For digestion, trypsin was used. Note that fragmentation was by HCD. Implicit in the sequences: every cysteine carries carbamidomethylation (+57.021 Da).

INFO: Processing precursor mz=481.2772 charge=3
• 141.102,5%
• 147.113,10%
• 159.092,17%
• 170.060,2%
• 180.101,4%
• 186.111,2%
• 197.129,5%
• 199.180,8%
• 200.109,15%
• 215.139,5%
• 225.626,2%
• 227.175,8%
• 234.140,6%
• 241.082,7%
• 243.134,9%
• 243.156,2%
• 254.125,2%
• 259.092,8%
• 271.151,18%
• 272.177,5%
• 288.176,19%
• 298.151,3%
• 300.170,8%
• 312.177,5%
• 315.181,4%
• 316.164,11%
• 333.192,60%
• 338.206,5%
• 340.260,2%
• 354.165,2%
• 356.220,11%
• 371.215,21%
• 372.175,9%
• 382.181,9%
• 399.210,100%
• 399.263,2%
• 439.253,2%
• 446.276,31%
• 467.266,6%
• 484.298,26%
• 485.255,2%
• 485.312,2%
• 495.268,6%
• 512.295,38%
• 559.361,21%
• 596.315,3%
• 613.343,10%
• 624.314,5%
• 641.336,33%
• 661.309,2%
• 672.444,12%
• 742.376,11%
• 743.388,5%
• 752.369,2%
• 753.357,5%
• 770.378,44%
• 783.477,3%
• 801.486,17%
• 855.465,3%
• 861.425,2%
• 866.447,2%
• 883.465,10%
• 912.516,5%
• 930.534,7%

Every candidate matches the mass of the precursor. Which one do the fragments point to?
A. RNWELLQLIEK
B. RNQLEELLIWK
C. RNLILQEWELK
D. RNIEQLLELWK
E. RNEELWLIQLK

B.

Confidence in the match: secure
Labelled peaks: y1 = 147.113; imm(W) = 159.092; LL-CO internal = 199.180; b3^2 = 200.109; LE-CO internal = 215.139; LL internal = 227.175; EE-H2O internal = 241.082; LE internal = 243.134; a2 = 243.156; b2-NH3 = 254.125; EE internal = 259.092; b2 = 271.151; IW-CO internal = 272.177; IW internal = 300.170; y2-H2O = 315.181; y2-NH3 = 316.164; y2 = 333.192; ELL-H2O internal = 338.206; LLI internal = 340.260; LEE-H2O internal = 354.165; ELL internal = 356.220; a3 = 371.215; LEE internal = 372.175; b3-NH3 = 382.181; b3 = 399.210; y3 = 446.276; a4 = 484.298; b4-NH3 = 495.268; b4 = 512.295; y4 = 559.361; a5 = 613.343; b5-NH3 = 624.314; b5 = 641.336; y5 = 672.444; b6-H2O = 752.369; b6-NH3 = 753.357; b6 = 770.378; y6-H2O = 783.477; y6 = 801.486; a7 = 855.465; b7 = 883.465; y7-H2O = 912.516; y7 = 930.534